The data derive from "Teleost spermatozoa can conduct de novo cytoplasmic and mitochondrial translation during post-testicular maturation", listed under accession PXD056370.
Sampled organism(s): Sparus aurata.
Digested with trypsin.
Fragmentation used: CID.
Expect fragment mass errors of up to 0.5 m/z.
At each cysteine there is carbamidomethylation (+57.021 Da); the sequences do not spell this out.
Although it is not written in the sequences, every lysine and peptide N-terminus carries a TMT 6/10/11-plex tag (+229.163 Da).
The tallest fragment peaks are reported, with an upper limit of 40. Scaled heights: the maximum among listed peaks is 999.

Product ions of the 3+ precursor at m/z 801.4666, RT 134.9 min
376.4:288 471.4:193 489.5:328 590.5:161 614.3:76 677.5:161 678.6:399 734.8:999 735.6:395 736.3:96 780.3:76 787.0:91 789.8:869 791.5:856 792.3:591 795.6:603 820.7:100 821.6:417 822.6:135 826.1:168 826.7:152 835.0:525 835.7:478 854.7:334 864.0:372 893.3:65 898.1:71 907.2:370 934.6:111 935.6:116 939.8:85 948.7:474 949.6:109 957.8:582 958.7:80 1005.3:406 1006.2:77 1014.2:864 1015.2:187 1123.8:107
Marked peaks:
376.4 y1
489.5 y2
590.5 y3
677.5 y4
821.6 y6
934.6 y7
614.3 b9++
678.6 b10++
791.5 b12++
835.0 b13++
864.0 b14++
907.2 b15++
957.8 b16++
1014.2 b17++
780.3 y13-H2O++
826.1 b13-H2O++
854.7 b14-H2O++
898.1 b15-H2O++
948.7 b16-H2O++
1005.3 b17-H2O++
471.4 y2-H2O or b6++
734.8 y5 or b11++
795.6 prec-H2O+++
822.6 y6 isotope
Assignment: TPIREDTLAELLSGSTLK - high
Mods: only the fixed ones; Calculated mass: 2401.3834 Da; Mass error: -2.3 ppm; Matched intensity: 71%; Source protein: m7GpppX diphosphatase (DCPS, A0A671Y491); Location: 82-99; Organism: Sparus aurata; Order not fixed by the main ion series: T1-A9